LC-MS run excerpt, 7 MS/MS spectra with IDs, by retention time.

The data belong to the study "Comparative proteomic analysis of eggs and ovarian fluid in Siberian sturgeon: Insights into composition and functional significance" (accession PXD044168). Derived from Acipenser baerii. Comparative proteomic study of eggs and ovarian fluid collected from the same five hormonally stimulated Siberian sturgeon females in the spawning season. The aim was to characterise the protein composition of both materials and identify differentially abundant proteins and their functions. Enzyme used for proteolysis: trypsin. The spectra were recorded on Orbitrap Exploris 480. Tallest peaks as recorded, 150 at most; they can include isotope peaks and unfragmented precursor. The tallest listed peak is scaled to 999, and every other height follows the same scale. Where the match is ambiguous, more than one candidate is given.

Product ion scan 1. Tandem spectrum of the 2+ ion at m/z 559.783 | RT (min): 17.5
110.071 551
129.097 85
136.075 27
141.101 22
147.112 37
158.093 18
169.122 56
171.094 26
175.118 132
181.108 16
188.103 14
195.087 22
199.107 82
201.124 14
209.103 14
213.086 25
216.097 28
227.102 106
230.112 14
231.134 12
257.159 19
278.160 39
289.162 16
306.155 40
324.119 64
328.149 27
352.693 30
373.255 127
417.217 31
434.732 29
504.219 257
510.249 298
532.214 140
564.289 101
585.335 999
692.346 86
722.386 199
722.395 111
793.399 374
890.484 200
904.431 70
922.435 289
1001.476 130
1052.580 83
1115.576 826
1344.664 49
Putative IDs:
- VPETQFQNR: very high
Mods: none | Bonds covered: 8 of 8 | Residues whose order the peaks leave open: none
Ions assigned:
- 158.093: y1-17
- 175.118: y1
- 289.162: y2
- 328.149: int(PET)
- 417.217: y3
- 510.249: y8^2
- 564.289: y4
- 692.346: y5
- 793.399: y6
- 904.431: y7-18
- 922.435: y7
- 1001.476: y8-18

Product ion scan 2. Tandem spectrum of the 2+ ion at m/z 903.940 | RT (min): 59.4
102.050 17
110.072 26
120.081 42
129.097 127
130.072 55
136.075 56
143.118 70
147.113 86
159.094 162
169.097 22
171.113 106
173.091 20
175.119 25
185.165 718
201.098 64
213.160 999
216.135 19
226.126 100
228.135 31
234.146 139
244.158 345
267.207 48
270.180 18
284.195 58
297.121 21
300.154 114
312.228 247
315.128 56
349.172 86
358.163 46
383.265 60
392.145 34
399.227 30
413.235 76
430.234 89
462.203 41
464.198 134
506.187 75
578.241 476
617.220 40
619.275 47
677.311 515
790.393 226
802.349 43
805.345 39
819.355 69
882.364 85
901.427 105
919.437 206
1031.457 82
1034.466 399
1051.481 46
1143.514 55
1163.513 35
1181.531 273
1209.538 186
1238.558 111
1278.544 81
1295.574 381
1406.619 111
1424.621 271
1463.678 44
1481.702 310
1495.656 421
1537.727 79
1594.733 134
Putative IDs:
- VLVAENFDEIVNDDSK: very high
Mods: none | Bonds covered: 14 of 15 | Residues whose order the peaks leave open: V1-L2
Ions assigned:
- 120.081: Imm-F
- 143.118: int(VA-28)
- 147.113: y1
- 171.113: int(VA)
- 185.165: a2
- 213.160: b2
- 216.135: y2-18
- 234.146: y2
- 284.195: int(LVA)
- 297.121: int(AEN-18)
- 300.154: int(VAE)
- 312.228: b3
- 315.128: int(AEN)
- 349.172: y3
- 358.163: int(DEI)
- 383.265: b4
- 392.145: int(FDE)
- 464.198: y4
- 506.187: int(ENFD)
- 578.241: y5
- 677.311: y6
- 790.393: y7
- 901.427: y8-18
- 919.437: y8
- 1034.466: y9
- 1163.513: y10-18
- 1181.531: y10
- 1278.544: y11-17
- 1295.574: y11
- 1406.619: y12-18
- 1424.621: y12
- 1495.656: y13
- 1594.733: y14

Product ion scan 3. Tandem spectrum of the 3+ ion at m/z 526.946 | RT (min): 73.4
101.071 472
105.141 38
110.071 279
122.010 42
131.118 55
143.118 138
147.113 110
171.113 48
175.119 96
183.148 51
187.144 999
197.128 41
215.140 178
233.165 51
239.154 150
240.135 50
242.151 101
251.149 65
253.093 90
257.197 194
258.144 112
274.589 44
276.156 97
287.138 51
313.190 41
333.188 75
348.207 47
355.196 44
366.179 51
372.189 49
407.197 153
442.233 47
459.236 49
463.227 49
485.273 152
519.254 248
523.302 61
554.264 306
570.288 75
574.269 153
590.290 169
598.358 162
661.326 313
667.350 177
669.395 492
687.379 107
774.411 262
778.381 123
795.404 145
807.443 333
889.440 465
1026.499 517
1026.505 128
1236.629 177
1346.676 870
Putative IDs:
- TLQPLHDLAADAASR: very high
Mods: none | Bonds covered: 11 of 14 | Residues whose order the peaks leave open: T1-L2, D11-A12, A13-S14
Ions assigned:
- 101.071: Imm-Q
- 110.071: Imm-H
- 175.119: y1
- 187.144: a2
- 197.128: b2-18
- 215.140: b2
- 242.151: int(LQ)
- 251.149: int(LH)
- 253.093: int(HD)
- 287.138: y6-17^2
- 333.188: y3
- 366.179: int(LHD)
- 463.227: int(PLHD)
- 519.254: y5
- 570.288: y11^2
- 590.290: y6
- 661.326: y7
- 774.411: y8
- 889.440: y9
- 1026.499: y10
- 1236.629: y12
- 1346.676: y13-18
Likely co-fragmented peptide: KVQEIALQIFMEK (3+), giving y1 147.113, y2 276.156, y3 407.197, b4 485.273, y4 554.264, b5 598.358, y5 667.350, b6 669.395, y6 795.404

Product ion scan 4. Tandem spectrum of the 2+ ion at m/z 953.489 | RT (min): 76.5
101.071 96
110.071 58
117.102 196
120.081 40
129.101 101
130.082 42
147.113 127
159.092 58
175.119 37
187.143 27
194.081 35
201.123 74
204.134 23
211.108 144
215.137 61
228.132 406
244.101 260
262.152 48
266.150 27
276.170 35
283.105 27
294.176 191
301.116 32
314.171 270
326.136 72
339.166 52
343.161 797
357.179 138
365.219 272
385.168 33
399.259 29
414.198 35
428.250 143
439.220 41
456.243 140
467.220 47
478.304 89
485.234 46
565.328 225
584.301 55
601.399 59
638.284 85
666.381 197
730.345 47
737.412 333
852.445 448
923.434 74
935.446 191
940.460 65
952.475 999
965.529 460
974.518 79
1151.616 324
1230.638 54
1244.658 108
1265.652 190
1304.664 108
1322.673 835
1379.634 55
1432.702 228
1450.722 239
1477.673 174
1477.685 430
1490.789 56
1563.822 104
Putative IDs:
- VQDLQGNWLDATSIAFK: very high
Mods: none | Bonds covered: 15 of 16 | Residues whose order the peaks leave open: V1-Q2
Ions assigned:
- 101.071: Imm-Q
- 120.081: Imm-F
- 129.101: y1-18
- 147.113: y1
- 159.092: Imm-W
- 201.123: int(SI)
- 211.108: b2-17
- 228.132: b2
- 276.170: y2-18
- 294.176: y2
- 326.136: b3-17
- 343.161: b3
- 357.179: int(QDL)
- 365.219: y3
- 414.198: int(DLQG)
- 428.250: a4
- 439.220: b4-17
- 456.243: b4
- 478.304: y4
- 485.234: int(QDLQ)
- 565.328: y5
- 584.301: b5
- 666.381: y6
- 737.412: y7
- 852.445: y8
- 923.434: b8-18
- 965.529: y9
- 1151.616: y10
- 1265.652: y11
- 1304.664: y12-18
- 1322.673: y12
- 1432.702: y13-18
- 1450.722: y13
- 1563.822: y14
Likely co-fragmented peptide: LEALPC[Methylthio]QQEEDLLSLR (2+), giving y1 175.119, b3 314.171, y5 601.399, y8 974.518, y10 1230.638, y11 1379.634

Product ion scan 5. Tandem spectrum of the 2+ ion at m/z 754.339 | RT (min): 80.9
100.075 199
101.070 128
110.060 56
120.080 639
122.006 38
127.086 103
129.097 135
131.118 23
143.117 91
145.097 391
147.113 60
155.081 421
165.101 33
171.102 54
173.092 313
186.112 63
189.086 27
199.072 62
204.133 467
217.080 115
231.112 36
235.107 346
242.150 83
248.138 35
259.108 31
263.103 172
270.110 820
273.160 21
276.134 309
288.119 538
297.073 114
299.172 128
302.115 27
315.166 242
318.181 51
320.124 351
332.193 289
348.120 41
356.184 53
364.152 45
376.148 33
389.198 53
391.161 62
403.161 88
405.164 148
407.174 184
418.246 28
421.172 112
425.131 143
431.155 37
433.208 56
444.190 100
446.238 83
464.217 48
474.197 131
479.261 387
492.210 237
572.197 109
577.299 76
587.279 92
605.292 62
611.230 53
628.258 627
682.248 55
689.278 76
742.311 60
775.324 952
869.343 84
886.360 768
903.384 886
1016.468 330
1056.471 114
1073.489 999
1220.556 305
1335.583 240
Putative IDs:
- ATDFGIQFC[Methylthio]FQGK: very high
Mods: methylthio (MMTS) blocking on C9 | Bonds covered: 11 of 12 | Residues whose order the peaks leave open: A1-T2
Ions assigned:
- 101.070: Imm-Q
- 120.080: Imm-F
- 145.097: a2
- 147.113: y1
- 155.081: b2-18
- 173.092: b2
- 189.086: int(TD-28)
- 199.072: int(TD-18)
- 204.133: y2
- 217.080: int(TD)
- 235.107: int(DF-28)
- 242.150: int(IQ)
- 248.138: int(QF-28)
- 263.103: int(DF)
- 270.110: b3-18
- 276.134: int(QF)
- 288.119: b3
- 297.073: int(FC[Methylthio])
- 299.172: int(GIQ)
- 315.166: y3-17
- 318.181: int(FGI)
- 320.124: int(DFG)
- 332.193: y3
- 364.152: int(TDF)
- 421.172: int(TDFG)
- 425.131: int(QFC[Methylthio])
- 433.208: int(DFGI)
- 446.238: int(FGIQ)
- 464.217: a5
- 474.197: b5-18
- 479.261: y4
- 492.210: b5
- 572.197: int(QFC[Methylthio]F)
- 577.299: a6
- 587.279: b6-18
- 605.292: b6
- 611.230: y5-17
- 628.258: y5
- 775.324: y6
- 886.360: y7-17
- 903.384: y7
- 1016.468: y8
- 1056.471: y9-17
- 1073.489: y9
- 1220.556: y10
- 1335.583: y11

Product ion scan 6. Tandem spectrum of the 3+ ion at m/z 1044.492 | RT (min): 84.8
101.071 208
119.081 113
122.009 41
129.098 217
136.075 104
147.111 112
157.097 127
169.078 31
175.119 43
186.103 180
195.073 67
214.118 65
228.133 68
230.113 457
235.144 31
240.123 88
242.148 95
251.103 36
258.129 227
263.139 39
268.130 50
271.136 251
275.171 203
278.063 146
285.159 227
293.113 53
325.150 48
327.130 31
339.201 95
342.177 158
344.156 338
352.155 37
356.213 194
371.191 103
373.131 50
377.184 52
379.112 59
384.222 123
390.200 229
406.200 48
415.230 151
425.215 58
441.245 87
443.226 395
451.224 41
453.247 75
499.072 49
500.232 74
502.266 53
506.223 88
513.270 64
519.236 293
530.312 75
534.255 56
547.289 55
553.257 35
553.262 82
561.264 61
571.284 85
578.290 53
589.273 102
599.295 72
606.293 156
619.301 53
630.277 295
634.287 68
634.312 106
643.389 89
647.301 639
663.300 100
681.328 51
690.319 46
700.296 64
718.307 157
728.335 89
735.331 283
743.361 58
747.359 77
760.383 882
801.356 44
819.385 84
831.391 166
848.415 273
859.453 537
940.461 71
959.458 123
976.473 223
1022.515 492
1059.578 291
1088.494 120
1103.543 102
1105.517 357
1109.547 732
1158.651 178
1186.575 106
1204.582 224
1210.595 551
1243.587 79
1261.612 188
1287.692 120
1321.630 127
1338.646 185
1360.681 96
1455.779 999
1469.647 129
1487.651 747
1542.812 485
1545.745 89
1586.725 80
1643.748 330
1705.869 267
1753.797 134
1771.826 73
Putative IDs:
- TQNVYELQEVGVQGVC[Methylthio]QTSYVIQEDQK: very high
Mods: methylthio (MMTS) blocking on C16 | Bonds covered: 25 of 26 | Residues whose order the peaks leave open: T1-Q2
Ions assigned:
- 101.071: Imm-Q
- 136.075: Imm-Y
- 147.111: y1
- 157.097: int(VG)
- 214.118: int(NV)
- 228.133: int(VQ)
- 230.113: b2
- 235.144: int(VY-28)
- 242.148: int(LQ)
- 251.103: int(SY)
- 263.139: int(VY)
- 275.171: y2
- 278.063: int(C[Methylthio]Q)
- 293.113: int(YE)
- 327.130: b3-17
- 342.177: int(QNV)
- 344.156: b3
- 371.191: int(ELQ)
- 377.184: int(NVY)
- 379.112: int(C[Methylthio]QT)
- 384.222: int(VGVQ)
- 390.200: y3
- 406.200: int(YEL)
- 415.230: a4
- 425.215: b4-18
- 443.226: b4
- 500.232: int(ELQE)
- 506.223: int(NVYE)
- 519.236: y4
- 534.255: int(YELQ)
- 578.290: a5
- 606.293: b5
- 630.277: y5-17
- 647.301: y5
- 718.307: b6-17
- 735.331: b6
- 743.361: y6-17
- 760.383: y6
- 831.391: b7-17
- 848.415: b7
- 859.453: y7
- 959.458: b8-17
- 976.473: b8
- 1022.515: y8
- 1088.494: b9-17
- 1105.517: b9
- 1109.547: y9
- 1186.575: b10-18
- 1204.582: b10
- 1210.595: y10
- 1243.587: b11-18
- 1261.612: b11
- 1321.630: y11-17
- 1338.646: y11
- 1360.681: b12
- 1469.647: y12-18
- 1487.651: y12
- 1545.745: b14
- 1586.725: y13
- 1643.748: y14
- 1753.797: y15-18

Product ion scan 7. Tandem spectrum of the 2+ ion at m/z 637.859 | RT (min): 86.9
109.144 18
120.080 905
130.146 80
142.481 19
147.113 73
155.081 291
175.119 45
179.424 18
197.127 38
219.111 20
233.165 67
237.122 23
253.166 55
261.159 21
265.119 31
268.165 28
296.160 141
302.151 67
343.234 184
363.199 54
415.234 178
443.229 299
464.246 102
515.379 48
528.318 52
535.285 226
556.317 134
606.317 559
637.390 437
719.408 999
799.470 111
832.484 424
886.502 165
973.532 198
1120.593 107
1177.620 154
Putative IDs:
- [Gln->pyro-Glu]-QIAFILAATSTR: very high
Mods: cyclisation to pyroglutamate on the N-terminus | Bonds covered: 8 of 11 | Residues whose order the peaks leave open: Q1-A3, S10-T11
Ions assigned:
- 120.080: Imm-F
- 175.119: y1
- 197.127: a2
- 219.111: int(AF)
- 233.165: int(FI-28)
- 261.159: int(FI)
- 268.165: a3
- 296.160: b3
- 363.199: y3
- 415.234: a4
- 443.229: b4
- 464.246: y4
- 528.318: a5
- 535.285: y5
- 556.317: b5
- 606.317: y6
- 719.408: y7
- 832.484: y8